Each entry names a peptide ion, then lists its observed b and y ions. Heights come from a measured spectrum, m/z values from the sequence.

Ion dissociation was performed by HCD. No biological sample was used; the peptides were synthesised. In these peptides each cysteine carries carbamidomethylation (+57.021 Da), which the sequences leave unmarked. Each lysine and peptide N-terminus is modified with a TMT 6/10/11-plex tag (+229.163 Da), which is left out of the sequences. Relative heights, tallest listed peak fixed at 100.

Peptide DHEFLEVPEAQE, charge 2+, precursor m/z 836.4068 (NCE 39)
148.060	5	y1
276.119	14	y2
345.197	36	b1
347.156	11	y3
476.199	1	y4
482.256	41	b2
500.750	50	b6^2
550.285	5	b7^2
573.251	23	y5
611.299	89	b3
758.367	78	b4
871.451	54	b5
1000.494	100	b6
1099.562	20	b7
1325.657	1	b9

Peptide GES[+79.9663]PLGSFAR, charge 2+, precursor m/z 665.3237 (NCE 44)
175.119	100	y1
246.156	13	y2
287.192	38	b1
393.224	9	y3
416.234	42	b2
480.257	7	y4
537.278	17	y5
583.233	2	b3
650.362	4	y6
747.415	36	y7

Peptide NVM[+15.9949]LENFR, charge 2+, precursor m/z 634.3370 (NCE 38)
175.119	96	y1
322.187	15	y2
344.213	100	b1
436.230	57	y3
443.282	66	b2
565.273	9	y4
590.317	31	b3
678.357	23	y5
703.401	11	b4
832.444	11	b5
946.487	9	b6

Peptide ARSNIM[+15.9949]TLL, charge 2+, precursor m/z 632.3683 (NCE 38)
132.102	20	y1
245.186	62	y2
301.207	8	b1
329.695	50	b4^2
346.234	6	y3
386.237	42	b5^2
457.308	4	b2
459.755	88	b6^2
493.269	4	y4
510.279	100	b7^2
544.340	72	b3
566.821	38	b8^2
658.383	16	b4
771.467	20	b5
918.503	8	b6
1019.551	8	b7

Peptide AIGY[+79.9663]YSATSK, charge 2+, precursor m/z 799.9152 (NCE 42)
301.207	100	b1
376.276	27	y1
414.291	35	b2
463.308	28	y2
471.313	30	b3
564.355	20	y3
635.393	15	y4
714.343	18	b4
722.425	16	y5
877.406	7	b5
885.488	12	y6
964.438	4	b6
1035.475	3	b7
1185.539	5	y8
1298.623	3	y9

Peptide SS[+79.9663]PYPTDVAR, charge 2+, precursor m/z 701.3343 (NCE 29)
175.119	24	y1
246.156	5	y2
317.202	15	b1
345.224	55	y3
460.251	3	y4
484.201	45	b2
658.352	23	y6
744.317	17	b4
821.415	2	y7
918.468	100	y8
1057.444	14	b7
1156.512	2	b8
1227.550	3	b9

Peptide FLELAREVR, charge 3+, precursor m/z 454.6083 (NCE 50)
175.119	63	y1
274.187	45	y2
315.688	1	y5^2
372.230	3	y6^2
377.239	100	b1
403.230	11	y3
490.323	40	b2
493.293	2	y8^2
619.365	30	b3
732.449	4	b4
803.486	2	b5

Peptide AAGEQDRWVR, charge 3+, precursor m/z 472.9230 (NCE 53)
175.119	100	y1
274.187	26	y2
301.207	74	b1
308.688	10	y4^2
372.244	61	b2
429.266	58	b3
430.230	2	y6^2
460.267	26	y3
479.251	3	b7^2
558.308	15	b4
686.367	2	b5
801.394	4	b6

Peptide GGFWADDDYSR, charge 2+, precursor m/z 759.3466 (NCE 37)
175.119	79	y1
262.151	9	y2
287.192	29	b1
344.213	21	b2
425.214	100	y3
491.282	41	b3
540.241	49	y4
655.268	51	y5
677.361	36	b4
748.398	21	b5
770.295	6	y6
841.332	13	y7
863.425	34	b6
978.452	27	b7
1027.412	9	y8
1093.479	53	b8
1343.574	10	b10

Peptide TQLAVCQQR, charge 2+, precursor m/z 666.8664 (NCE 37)
175.119	56	y1
303.178	8	y2
331.218	37	b1
431.236	6	y3
459.276	50	b2
572.361	46	b3
591.267	18	y4
643.398	100	b4
690.335	19	y5
742.466	76	b5
761.372	37	y6
874.456	35	y7
902.497	26	b6
1002.515	43	y8
1030.555	15	b7
1158.614	16	b8

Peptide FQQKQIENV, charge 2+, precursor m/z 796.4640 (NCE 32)
232.129	4	y2
377.239	22	b1
495.810	14	b4^2
505.297	14	b2
559.840	68	b5^2
616.382	71	b6^2
633.356	9	b3
680.903	100	b7^2
737.925	88	b8^2
959.572	8	y6
990.614	6	b4
1087.631	7	y7
1118.672	3	b5
1215.689	10	y8
1231.756	4	b6